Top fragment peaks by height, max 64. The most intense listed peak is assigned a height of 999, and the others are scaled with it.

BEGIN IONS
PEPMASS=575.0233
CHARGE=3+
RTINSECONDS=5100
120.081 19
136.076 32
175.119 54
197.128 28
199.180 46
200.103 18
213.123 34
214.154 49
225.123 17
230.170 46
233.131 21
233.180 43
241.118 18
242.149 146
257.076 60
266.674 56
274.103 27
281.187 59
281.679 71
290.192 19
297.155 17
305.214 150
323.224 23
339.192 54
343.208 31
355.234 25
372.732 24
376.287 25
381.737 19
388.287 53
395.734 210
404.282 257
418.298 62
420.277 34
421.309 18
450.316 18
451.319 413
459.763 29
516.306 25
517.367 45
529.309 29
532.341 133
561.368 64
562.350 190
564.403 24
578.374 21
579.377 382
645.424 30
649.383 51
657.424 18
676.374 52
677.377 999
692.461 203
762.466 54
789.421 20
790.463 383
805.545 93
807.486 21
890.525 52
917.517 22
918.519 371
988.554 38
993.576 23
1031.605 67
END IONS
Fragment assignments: 451.319 (y1) | 790.463 (int. K[+304.2071]EVE) | 918.519 (b5) | 692.461 (y3) | 305.214 (tag ion) | 532.341 (y8 3+) | 805.545 (y4) | 1031.605 (b6) | 561.368 (b2) | 281.187 (b2 2+) | 890.525 (a5) | 459.763 (b5 2+) | 355.234 (int. LQI) | 516.306 (b6 2+) | 564.403 (y2)
Best match: QK[+304.2071]EVELQIK[+304.2071]
Posterior probability: 45%
Alternatives: QK[+304.2071]EVEQLIK[+304.2071] (prob. 5%)

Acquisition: The biological material was derived from Homo sapiens. The proteins were cleaved with trypsin. Precursors were fragmented using HCD; instrument: Orbitrap Exploris 480.